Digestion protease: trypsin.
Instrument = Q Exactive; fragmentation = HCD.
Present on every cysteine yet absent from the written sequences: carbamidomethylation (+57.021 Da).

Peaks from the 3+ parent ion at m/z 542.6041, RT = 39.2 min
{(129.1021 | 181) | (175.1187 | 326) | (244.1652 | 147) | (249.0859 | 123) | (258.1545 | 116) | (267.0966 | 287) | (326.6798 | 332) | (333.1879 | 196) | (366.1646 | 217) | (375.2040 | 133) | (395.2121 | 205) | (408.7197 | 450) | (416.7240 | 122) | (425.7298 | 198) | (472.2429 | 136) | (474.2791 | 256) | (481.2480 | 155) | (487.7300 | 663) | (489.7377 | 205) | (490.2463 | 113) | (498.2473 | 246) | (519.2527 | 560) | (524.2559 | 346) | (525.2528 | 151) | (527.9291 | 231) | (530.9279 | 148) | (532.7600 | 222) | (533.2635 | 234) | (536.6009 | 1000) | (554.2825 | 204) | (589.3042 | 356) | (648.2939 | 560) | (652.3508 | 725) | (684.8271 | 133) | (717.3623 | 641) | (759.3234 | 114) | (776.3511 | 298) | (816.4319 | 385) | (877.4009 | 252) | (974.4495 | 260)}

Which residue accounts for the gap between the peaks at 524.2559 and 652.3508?
The distance between the peaks is 128.0949, which fits the residue mass of lysine (K), 128.0950.

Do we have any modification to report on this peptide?
Negative.

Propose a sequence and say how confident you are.
1) TRHEKPTQEGETGR [99%]

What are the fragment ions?
- 175.1187: y1
- 258.1545: b2
- 326.6798: b5^2
- 333.1879: y3
- 375.2040: b6^2
- 395.2121: b3
- 416.7240: b7-H2O^2
- 425.7298: b7^2
- 481.2480: b8-NH3^2
- 487.7300: y9^2
- 519.2527: y5
- 524.2559: b4
- 536.6009: p-H2O^3
- 554.2825: b9^2
- 648.2939: y6
- 652.3508: b5
- 684.8271: y12^2
- 759.3234: y7-NH3
- 776.3511: y7
- 877.4009: y8
- 974.4495: y9

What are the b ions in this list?
b2, b3, b4, b5, b6, b7 and b9.

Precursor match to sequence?
The calculated m/z equals 542.6045; accordingly, the error equals -0.8 ppm.

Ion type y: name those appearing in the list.
y1, y3, y5, y6, y7, y8, y9 and y12.